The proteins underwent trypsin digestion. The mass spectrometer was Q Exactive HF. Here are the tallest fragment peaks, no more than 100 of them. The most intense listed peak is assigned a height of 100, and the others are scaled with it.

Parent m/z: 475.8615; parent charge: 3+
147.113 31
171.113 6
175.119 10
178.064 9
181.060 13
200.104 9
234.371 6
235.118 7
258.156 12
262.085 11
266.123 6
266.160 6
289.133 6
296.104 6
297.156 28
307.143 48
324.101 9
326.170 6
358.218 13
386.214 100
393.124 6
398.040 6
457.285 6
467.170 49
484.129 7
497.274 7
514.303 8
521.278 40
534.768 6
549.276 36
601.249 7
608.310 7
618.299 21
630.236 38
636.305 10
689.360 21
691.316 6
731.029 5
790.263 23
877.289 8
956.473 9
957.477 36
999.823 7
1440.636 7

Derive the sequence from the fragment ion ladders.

The precursor sits at m/z 475.8615 with charge 3+, so the neutral mass is 1424.563 Da.

y ladder from the C-terminus, baseline water + proton = 19.018:
y1 147.113: +128.095 = K
y2 307.143: +160.030 = C(+57.02)
y3 467.170: +160.027 = C(+57.02)
y4 630.236: +163.066 = Y
y5 790.263: +160.027 = C(+57.02)
y6 877.289: +87.026 = S
Going from the last y ion to the whole peptide (MH+): 548.28 = a stretch of undetermined residues

b series (read from the N-terminus; start 1.007, a proton):
b2 258.156: +257.149 = a gap (could be E + K, or R + T, in either order)
b3 386.214: +128.058 = Q
b4 549.276: +163.062 = Y
b5 636.305: +87.029 = S

Reading, N- to C-terminus: {257.149}QYSC[+57.0215]YC[+57.0215]C[+57.0215]K (unresolved stretches are given as masses).

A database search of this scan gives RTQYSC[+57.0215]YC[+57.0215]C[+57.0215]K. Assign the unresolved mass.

The gap of 257.149 is RT, calculated 257.149.
Whole peptide: calculated 1424.564 Da, measured 1424.563.

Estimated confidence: 0.99
What each peak is:
386.214: b3
467.170: y3
307.143: y2
521.278: a4
630.236: y4
549.276: b4
147.113: y1
790.263: y5
618.299: b5-H2O
358.218: a3
258.156: b2
636.305: b5
324.101: int. C[+57.0215]Y
877.289: y6
608.310: a5
484.129: int. C[+57.0215]YC[+57.0215]
289.133: y2-H2O
296.104: int. C[+57.0215]Y-CO